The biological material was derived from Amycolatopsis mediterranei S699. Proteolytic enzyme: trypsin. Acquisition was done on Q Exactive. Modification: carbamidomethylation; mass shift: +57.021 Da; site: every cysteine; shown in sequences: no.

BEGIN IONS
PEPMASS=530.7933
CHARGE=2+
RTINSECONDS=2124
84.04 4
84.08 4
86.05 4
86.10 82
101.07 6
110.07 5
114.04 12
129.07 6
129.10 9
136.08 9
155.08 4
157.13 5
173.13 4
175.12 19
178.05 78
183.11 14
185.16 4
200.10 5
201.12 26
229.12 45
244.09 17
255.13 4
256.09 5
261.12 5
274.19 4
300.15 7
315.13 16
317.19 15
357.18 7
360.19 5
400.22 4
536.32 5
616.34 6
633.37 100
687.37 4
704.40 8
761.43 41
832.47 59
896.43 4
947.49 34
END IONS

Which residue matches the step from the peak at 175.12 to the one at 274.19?
The interval measures 99.07 and matches valine (V), residue mass 99.07.

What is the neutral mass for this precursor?
1059.572 Da [(m/z − 1.00728) × 2].

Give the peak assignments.
mz,ion
86.10,L/I immonium
101.07,AG-CO internal
129.07,AG internal
136.08,Y immonium
175.12,y1
200.10,AGA internal
201.12,a2
229.12,b2
244.09,DAG internal
261.12,PY internal
274.19,y2
300.15,b3
315.13,DAGA internal
317.19,y5^2+
357.18,b4
360.19,PYV internal
536.32,y4
616.34,y5-NH3
633.37,y5
704.40,y6
761.43,y7
832.47,y8
947.49,y9

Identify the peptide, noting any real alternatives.
LDAGAPYVVR (near certain)